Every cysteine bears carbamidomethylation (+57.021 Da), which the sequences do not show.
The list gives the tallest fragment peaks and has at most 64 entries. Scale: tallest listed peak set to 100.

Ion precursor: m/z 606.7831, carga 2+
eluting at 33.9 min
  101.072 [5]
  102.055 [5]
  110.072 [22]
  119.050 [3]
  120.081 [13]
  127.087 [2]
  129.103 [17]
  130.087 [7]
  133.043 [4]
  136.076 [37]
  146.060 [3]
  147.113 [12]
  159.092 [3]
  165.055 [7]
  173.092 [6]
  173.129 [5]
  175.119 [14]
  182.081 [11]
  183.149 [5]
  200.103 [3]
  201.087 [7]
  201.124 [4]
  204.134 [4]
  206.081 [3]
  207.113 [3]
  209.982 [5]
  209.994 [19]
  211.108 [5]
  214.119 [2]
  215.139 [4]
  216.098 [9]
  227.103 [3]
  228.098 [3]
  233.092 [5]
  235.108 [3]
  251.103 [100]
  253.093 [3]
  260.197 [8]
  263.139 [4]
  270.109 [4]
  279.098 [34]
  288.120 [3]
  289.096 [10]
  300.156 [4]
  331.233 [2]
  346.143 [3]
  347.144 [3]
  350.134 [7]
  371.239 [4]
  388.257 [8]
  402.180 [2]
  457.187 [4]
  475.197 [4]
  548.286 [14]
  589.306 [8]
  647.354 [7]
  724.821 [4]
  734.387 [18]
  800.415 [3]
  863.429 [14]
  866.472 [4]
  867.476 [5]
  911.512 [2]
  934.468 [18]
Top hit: DYAESVCGAIK (prob. 99%)
Modified residues: only the fixed ones | Elemental formula: C51H81N13O19S | Theoretical neutral mass: 1211.5492 Da | Error: +2.0 ppm | Matched intensity: 62% | Observed mass: 1211.552 Da | Residues whose order the peaks leave open: D1-Y2
Annotated peaks: y1 = 147.113 | y2 = 260.197 | y3 = 331.233 | y4 = 388.257 | y5 = 548.286 | y6 = 647.354 | y7 = 734.387 | y8 = 863.429 | y9 = 934.468 | b2 = 279.098 | b3 = 350.134 | y1-H2O = 129.103 | y1-NH3 = 130.087 | a2 = 251.103 | internal AE-CO = 173.092 | internal AE = 201.087 | internal YA-CO = 207.113 | internal YA = 235.108 | internal AES-H2O = 270.109 | internal AES = 288.120 | internal CGA = 289.096 | internal CGAI = 402.180 | Imm-E = 102.055 | Imm-C(cam) = 133.043 | Imm-Y = 136.076

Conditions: The sample was prepared from Macrostomum lignano. The enzyme used for digestion was trypsin. Instrument used: Q Exactive. Fragmentation used: HCD.